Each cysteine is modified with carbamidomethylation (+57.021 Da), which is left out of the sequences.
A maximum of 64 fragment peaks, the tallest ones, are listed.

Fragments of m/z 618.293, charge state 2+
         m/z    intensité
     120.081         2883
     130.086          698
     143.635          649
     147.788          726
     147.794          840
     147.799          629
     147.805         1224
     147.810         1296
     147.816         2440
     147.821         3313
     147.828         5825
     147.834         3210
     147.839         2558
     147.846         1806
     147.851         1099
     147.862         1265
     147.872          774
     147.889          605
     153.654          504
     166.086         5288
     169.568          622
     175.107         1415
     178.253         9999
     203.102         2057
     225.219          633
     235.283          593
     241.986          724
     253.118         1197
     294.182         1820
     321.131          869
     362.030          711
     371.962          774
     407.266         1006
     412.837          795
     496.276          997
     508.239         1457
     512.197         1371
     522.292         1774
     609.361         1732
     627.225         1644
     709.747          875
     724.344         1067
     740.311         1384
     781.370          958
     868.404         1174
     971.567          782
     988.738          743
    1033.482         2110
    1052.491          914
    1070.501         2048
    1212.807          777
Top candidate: TTPPVLDSDGSF
Certainty: 99%
Also possible: nothing close
Mods: none
Formula: C54H82N12O21
Calculated mass: 1234.5717 Da
Bonds covered: 6 of 11
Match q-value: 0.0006
Measured neutral mass: 1234.571 Da
Peptide ends: one end was not made by the enzyme
Order taken from the database: P3-V5, S8-G10
Matched peaks: 120.081 is imm(F), 166.086 is y1, 175.107 is a2, 203.102 is b2, 253.118 is y2, 294.182 is int. PPV, 407.266 is int. PPVL, 496.276 is b5, 512.197 is y5, 522.292 is int. PPVLD, 609.361 is b6, 627.225 is y6, 740.311 is y7, 1033.482 is y10, 1052.491 is b11-18, 1070.501 is b11

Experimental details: Material from Homo sapiens was analysed. Experimental condition: material: blood plasma IgG; clinical group: healthy control. Proteolysis was carried out with trypsin. Setup: Orbitrap Fusion Lumos, HCD.